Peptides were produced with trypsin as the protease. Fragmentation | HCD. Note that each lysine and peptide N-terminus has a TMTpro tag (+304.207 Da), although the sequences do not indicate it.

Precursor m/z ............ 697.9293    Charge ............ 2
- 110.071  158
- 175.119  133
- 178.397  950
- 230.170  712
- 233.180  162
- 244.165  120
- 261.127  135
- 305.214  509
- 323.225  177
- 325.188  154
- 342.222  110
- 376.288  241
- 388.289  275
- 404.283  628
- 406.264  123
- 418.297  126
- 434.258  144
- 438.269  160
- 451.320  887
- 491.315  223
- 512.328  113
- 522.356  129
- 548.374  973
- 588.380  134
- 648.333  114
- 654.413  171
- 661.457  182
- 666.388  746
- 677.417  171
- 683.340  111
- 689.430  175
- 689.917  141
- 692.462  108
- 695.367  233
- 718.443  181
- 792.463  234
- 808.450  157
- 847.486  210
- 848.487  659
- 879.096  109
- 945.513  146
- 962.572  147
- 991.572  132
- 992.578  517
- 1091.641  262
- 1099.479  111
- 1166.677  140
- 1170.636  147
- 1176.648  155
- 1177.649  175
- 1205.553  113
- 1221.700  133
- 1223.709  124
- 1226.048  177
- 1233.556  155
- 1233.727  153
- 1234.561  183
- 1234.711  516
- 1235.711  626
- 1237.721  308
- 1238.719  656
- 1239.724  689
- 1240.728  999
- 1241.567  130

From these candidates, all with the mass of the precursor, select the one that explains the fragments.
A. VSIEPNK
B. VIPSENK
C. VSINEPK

C, sequence VSINEPK. Matches (b and y ions) = 4 for A, 3 for B and 8 for C.

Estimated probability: 0.95
Identified fragments:
305.214  tag ion
376.288  a1
404.283  b1
451.320  y1
491.315  b2
548.374  y2
677.417  y3
718.443  b4
847.486  b5
991.572  y6